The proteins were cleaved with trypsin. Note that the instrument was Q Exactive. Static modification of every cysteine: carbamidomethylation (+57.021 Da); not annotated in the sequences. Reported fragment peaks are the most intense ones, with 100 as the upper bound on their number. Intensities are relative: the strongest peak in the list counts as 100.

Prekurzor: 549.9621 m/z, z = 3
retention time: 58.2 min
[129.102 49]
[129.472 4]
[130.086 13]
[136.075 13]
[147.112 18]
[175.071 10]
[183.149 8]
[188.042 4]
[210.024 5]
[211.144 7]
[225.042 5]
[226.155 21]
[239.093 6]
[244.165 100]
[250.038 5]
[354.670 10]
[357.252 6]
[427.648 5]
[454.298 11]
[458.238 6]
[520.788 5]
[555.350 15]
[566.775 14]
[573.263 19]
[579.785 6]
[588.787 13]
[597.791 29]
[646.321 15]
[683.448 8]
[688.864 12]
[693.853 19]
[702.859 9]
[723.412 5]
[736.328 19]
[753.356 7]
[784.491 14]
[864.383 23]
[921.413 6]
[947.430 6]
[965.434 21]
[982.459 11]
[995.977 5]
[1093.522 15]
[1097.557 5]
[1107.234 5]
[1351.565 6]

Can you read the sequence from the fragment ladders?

From precursor m/z 549.9621 and charge 3+, the neutral mass comes to 1646.864 Da.

y series, read from the C-terminus, beginning at water plus a proton (19.018):
y1 147.112: +128.094 = K
y2 244.165: +97.053 = P
y3 357.252: +113.087 = L/I
y4 454.298: +97.046 = P
y5 555.350: +101.052 = T
y6 683.448: +128.098 = K
y7 784.491: +101.043 = T
Last y ion to MH+: 863.38 = an open gap

b ladder, starting at 1.007 for a proton, read from the N-terminus:
b ion 458.238: +457.231 = an open gap
b ion 573.263: +115.025 = D
b ion 736.328: +163.065 = Y
b ion 864.383: +128.055 = Q
b ion 965.434: +101.051 = T
b ion 1093.522: +128.088 = K

Putting the steps together: {457.231}DYQTKTPLPK. This is not a full sequence. L stands for leucine or isoleucine, which have the same mass.

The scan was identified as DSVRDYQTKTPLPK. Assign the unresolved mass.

Gap 457.231 -> DSVR (457.228)
Peptide mass: 1646.863 Da (calculated).

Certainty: 99%
Marked peaks: 147.112: y1+, 244.165: y2+, 357.252: y3+, 454.298: y4+, 555.350: y5+, 683.448: y6+, 784.491: y7+, 723.412: y12++, 458.238: b4+, 573.263: b5+, 736.328: b6+, 864.383: b7+, 965.434: b8+, 1093.522: b9+, 597.791: b10++, 646.321: b11++, 702.859: b12++, 129.102: y1-H2O+, 130.086: y1-NH3+, 226.155: y2-H2O+, 947.430: b8-H2O+, 588.787: b10-H2O++, 693.853: b12-H2O++, 175.071: a2+, 183.149: internal PL-CO, 211.144: internal PL, 136.075: imm(Y)